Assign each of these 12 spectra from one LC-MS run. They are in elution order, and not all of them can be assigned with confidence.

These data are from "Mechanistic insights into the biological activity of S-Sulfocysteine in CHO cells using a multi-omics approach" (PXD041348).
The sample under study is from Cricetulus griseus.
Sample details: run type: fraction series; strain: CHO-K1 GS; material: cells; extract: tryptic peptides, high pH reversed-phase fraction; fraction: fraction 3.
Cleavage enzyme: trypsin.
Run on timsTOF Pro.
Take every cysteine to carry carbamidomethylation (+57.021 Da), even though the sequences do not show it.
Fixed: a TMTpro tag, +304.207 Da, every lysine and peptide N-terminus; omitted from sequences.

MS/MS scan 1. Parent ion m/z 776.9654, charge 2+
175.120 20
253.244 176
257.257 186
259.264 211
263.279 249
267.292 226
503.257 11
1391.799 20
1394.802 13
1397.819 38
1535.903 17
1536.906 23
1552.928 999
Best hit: KLAEQAER - 80%
Annotation: 1552.928 is precursor; 175.120 is y(1); 503.257 is y(4)

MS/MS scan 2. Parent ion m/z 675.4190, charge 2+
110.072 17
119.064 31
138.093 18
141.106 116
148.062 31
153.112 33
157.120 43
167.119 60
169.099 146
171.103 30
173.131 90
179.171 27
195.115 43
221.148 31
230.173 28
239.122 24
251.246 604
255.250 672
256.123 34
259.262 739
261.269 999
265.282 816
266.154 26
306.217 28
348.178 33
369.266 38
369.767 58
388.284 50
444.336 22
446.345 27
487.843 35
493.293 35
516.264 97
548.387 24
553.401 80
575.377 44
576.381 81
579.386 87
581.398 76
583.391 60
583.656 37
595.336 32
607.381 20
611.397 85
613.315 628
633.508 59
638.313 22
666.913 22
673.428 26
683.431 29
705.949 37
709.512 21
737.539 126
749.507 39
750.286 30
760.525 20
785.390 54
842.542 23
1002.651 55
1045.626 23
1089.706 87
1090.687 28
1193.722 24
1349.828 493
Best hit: KPPASLE - 55%
Annotation: 613.315 is y(6); 1349.828 is precursor; 516.264 is y(5); 1089.706 is b(5); 1002.651 is b(4); 348.178 is y(3); 148.062 is y(1); 666.913 is precursor-NH3^2+; 709.512 is a(1)

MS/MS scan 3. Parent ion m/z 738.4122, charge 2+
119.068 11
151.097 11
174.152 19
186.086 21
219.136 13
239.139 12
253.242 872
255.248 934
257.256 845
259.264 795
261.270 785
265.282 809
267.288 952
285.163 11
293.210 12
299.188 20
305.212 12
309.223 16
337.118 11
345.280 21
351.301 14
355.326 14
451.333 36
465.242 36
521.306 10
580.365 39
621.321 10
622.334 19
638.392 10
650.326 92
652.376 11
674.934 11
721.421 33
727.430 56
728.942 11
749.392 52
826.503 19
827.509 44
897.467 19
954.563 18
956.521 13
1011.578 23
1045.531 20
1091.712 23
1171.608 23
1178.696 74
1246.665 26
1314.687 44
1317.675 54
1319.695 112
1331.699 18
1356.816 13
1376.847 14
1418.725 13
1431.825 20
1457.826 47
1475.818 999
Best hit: CGQVFEK - 70%
Annotation: 1475.818 is precursor; 650.326 is b(3); 727.430 is y(3); 749.392 is b(4); 580.365 is y(2); 465.242 is b(1); 1011.578 is y(6); 826.503 is y(4); 622.334 is a(3); 954.563 is y(5); 305.212 is whole tag

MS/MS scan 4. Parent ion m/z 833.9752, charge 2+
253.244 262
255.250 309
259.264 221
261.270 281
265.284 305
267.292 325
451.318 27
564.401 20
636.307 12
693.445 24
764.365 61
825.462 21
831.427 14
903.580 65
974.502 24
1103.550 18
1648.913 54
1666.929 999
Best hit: NGCQPIEIK - 90%
Intensity explained: 42%; Termini: one end was not made by the enzyme
Annotation: 1666.929 is precursor; 903.580 is y(5); 764.365 is b(4); 451.318 is y(1); 693.445 is y(3); 974.502 is b(6); 825.462 is precursor-NH3^2+; 564.401 is y(2); 1103.550 is b(7); 636.307 is b(3)

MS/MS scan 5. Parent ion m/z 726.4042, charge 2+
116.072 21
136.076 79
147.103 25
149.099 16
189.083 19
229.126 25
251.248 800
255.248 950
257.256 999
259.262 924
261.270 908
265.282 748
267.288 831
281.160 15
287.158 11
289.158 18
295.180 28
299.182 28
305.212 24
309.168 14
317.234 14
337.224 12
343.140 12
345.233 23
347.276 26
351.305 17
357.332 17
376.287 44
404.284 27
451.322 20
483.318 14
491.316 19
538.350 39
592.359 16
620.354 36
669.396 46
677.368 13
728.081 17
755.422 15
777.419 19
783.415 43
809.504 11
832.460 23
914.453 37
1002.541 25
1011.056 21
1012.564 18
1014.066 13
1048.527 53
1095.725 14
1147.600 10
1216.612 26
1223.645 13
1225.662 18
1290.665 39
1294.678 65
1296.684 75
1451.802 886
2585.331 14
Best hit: VSEYMSK - 80%
Annotation: 1451.802 is precursor; 136.076 is Imm-Y; 1048.527 is y(6); 669.396 is y(3); 376.287 is a(1); 783.415 is b(4); 538.350 is y(2); 914.453 is b(5); 620.354 is b(3); 404.284 is b(1); 305.212 is whole tag; 832.460 is y(4); 451.322 is y(1); 491.316 is b(2); 592.359 is a(3); 755.422 is a(4)

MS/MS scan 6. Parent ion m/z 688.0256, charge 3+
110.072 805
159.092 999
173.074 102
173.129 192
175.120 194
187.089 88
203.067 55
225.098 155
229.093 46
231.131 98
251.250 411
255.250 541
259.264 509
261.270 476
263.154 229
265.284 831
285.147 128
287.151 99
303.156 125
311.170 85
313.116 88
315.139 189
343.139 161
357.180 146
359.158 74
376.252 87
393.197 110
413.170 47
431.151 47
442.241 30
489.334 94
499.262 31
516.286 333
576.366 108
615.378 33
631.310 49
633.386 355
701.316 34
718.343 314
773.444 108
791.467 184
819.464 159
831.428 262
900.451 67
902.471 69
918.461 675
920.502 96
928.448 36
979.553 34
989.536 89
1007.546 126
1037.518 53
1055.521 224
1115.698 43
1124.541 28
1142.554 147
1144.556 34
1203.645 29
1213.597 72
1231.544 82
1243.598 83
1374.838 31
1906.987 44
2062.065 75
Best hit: ALSGWTSHSISDGNGLR - 99%
Intensity explained: 53%; Termini: one end was not made by the enzyme
Annotation: 159.092 is Imm-W; 110.072 is Imm-H; 918.461 is y(9); 633.386 is b(4); 516.286 is y(5); 718.343 is y(7); 831.428 is y(8); 1055.521 is y(10); 175.120 is y(1); 791.467 is a(5); 819.464 is b(5); 225.098 is internal SH; 1142.554 is y(11); 1007.546 is b(7); 576.366 is b(3); 920.502 is b(6); 489.334 is b(2); 989.536 is b(7)-H2O; 376.252 is b(1); 1243.598 is y(12); 2062.065 is precursor; 900.451 is y(9)-H2O; 203.067 is internal SD; 1037.518 is y(10)-H2O; 631.310 is y(6); 229.093 is internal GNG; 701.316 is y(7)-NH3; 979.553 is a(7); 615.378 is b(4)-H2O; 499.262 is y(5)-NH3; 442.241 is y(4)-NH3; 1124.541 is y(11)-H2O

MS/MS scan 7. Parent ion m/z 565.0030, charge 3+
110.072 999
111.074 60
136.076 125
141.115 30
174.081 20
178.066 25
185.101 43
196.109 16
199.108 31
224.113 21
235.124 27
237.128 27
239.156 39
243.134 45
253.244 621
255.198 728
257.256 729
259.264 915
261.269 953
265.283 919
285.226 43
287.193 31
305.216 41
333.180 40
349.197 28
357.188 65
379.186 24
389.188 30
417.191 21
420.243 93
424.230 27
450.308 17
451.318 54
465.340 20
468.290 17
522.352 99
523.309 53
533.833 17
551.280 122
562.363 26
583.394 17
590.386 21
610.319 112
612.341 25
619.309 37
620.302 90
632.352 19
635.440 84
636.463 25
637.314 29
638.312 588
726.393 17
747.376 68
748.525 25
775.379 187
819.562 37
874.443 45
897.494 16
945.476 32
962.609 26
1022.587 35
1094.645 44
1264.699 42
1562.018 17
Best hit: DMSHVALLAK - 99%
Intensity explained: 31%; Termini: one end was not made by the enzyme
Annotation: 110.072 is Imm-H; 638.312 is b(3); 775.379 is b(4); 551.280 is b(2); 610.319 is a(3); 522.352 is y(2); 420.243 is b(1); 620.302 is b(3)-H2O; 635.440 is y(3); 747.376 is a(4); 111.074 is Imm-H isotope; 451.318 is y(1); 874.443 is b(5); 305.216 is whole tag; 819.562 is y(5); 945.476 is b(6); 748.525 is y(4); 379.186 is b(4)-H2O^2+

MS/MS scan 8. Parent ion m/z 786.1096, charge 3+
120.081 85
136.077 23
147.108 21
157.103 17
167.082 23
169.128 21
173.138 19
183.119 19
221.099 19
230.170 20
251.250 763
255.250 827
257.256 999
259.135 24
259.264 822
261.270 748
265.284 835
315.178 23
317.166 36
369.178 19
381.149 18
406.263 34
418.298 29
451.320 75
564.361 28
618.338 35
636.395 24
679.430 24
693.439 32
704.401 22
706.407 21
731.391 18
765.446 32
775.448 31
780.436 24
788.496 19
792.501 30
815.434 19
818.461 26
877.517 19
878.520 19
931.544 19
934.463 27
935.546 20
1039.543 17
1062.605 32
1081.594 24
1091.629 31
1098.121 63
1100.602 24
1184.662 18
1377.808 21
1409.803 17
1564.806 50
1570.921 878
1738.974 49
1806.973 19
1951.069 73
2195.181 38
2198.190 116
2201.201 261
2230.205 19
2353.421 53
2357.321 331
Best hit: TPDLSIQLPSADLEVK + a sodium ion in place of a proton (+21.982 Da) (site open) - 40%
Annotation: 451.320 is y(1); 1951.069 is y(15); 1564.806 is b(12); 1738.974 is y(13); 618.338 is b(3); 406.263 is b(1); 792.501 is y(4); 818.461 is b(5); 780.436 is precursor-NH3^3+; 679.430 is y(3); 704.401 is y(10)-H2O^2+; 1806.973 is b(14); 931.544 is b(6); 1184.662 is y(8); 1409.803 is b(11)-H2O

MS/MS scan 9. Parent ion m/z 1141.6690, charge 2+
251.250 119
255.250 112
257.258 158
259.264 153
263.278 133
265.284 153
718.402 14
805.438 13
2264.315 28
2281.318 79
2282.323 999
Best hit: ALNDSPVGLAAYILEK - 60%
Annotation: 2282.323 is precursor; 718.402 is b(4); 805.438 is b(5)

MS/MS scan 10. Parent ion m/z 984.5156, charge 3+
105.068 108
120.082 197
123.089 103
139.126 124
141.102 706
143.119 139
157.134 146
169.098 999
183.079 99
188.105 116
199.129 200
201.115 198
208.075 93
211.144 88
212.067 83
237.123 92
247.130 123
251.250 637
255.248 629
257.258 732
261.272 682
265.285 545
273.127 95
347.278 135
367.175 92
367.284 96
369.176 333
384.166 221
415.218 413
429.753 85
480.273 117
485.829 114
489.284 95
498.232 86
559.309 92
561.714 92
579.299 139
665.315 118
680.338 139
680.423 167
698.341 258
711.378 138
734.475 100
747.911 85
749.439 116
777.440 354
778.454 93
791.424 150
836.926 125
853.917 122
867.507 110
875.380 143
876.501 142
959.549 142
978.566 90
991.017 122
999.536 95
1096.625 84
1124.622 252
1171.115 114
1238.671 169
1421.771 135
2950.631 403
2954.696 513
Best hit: TSNGIVTFPAEASLFPASQNSLPALD - 60%
Annotation: 415.218 is y(4); 777.440 is b(5); 1124.622 is b(8); 120.082 is Imm-F; 876.501 is b(6); 959.549 is b(7)-H2O; 711.378 is y(7)-H2O; 1421.771 is b(11); 247.130 is y(2); 1096.625 is a(8)

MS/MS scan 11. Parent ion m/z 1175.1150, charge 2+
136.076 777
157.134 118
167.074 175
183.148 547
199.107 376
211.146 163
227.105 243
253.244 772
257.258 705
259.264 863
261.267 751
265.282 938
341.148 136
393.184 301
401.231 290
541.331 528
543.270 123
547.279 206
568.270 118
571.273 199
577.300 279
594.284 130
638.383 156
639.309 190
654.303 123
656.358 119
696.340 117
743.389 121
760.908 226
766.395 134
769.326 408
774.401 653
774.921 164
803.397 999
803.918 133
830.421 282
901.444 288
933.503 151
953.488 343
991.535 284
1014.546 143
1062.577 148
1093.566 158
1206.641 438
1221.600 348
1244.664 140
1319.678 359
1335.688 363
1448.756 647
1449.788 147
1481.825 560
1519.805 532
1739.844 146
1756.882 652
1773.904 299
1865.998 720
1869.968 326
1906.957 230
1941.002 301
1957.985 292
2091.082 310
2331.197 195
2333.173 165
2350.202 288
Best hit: IGSNSEVACLLASSDPLAQI - 90%
Intensity explained: 15%; Termini: one end was not made by the enzyme
Annotation: 1448.756 is b(11); 1519.805 is b(12); 541.331 is y(5); 1335.688 is b(10); 991.535 is b(7); 830.421 is y(8); 1062.577 is b(8); 1014.546 is y(10); 743.389 is y(7); 656.358 is y(6)

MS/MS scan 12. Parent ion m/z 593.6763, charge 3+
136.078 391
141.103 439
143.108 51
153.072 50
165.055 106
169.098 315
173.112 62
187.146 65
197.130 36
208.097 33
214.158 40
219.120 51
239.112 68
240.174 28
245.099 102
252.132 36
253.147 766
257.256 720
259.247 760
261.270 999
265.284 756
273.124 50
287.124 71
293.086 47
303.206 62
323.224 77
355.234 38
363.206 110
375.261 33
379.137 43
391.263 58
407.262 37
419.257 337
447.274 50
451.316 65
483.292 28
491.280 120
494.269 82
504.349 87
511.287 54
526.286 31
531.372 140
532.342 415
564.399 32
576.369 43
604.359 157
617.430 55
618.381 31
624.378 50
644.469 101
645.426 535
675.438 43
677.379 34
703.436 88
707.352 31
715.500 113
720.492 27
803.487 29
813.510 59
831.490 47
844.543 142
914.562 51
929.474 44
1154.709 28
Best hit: NLLPATLQLIDTY - 45%
Annotation: 645.426 is b(3); 532.342 is b(2); 136.078 is Imm-Y; 419.257 is b(1); 504.349 is a(2); 813.510 is b(5); 391.263 is a(1); 617.430 is a(3); 511.287 is internal PATLQ; 914.562 is b(6); 355.234 is internal LQL